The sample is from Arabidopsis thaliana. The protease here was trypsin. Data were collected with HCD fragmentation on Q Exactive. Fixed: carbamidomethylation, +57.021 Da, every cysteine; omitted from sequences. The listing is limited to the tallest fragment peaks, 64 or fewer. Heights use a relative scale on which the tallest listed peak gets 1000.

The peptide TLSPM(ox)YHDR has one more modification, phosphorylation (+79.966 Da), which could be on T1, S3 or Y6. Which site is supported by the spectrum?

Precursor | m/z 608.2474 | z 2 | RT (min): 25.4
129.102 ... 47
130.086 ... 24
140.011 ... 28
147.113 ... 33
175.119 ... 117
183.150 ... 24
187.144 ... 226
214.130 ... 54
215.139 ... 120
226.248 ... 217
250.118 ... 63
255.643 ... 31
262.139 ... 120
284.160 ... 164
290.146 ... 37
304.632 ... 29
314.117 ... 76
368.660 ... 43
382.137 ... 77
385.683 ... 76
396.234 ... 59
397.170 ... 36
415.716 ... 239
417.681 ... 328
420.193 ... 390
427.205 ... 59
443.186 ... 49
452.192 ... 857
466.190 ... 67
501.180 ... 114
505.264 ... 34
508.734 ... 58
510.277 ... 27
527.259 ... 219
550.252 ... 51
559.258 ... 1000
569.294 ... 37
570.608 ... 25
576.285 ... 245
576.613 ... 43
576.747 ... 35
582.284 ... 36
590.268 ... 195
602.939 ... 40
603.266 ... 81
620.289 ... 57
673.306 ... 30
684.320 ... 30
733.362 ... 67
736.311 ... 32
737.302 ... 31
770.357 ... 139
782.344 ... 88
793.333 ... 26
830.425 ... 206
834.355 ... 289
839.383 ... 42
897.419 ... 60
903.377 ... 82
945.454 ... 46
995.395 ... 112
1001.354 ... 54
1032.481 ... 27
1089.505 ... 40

S3 bears the modification, and the peptide is TLS(ph)PM(ox)YHDR. Take b2 at 215.139, y7^2+ at 501.180 and y7 at 1001.354: this evidence fits S3 and not T1. With the modification on S3 there is a fit to y6^2+ at 417.681, y4 at 590.268 and y6 at 834.355; with it on Y6 there is not.

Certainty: near certain
Explained peaks: 559.26 prec-H3PO4^2+; 452.19 y7-H3PO4^2+; 417.68 y6^2+; 834.36 y6; 187.14 a2; 590.27 y4; 284.16 b3-H3PO4; 770.36 y6-CH4SO; 215.14 b2; 175.12 y1; 501.18 y7^2+; 903.38 y7-H3PO4; 382.14 b3; 385.68 y6-CH4SO^2+; 427.21 y3; 508.73 y8-H3PO4^2+; 1001.35 y7; 290.15 y2; 737.30 y5; 673.31 y5-CH4SO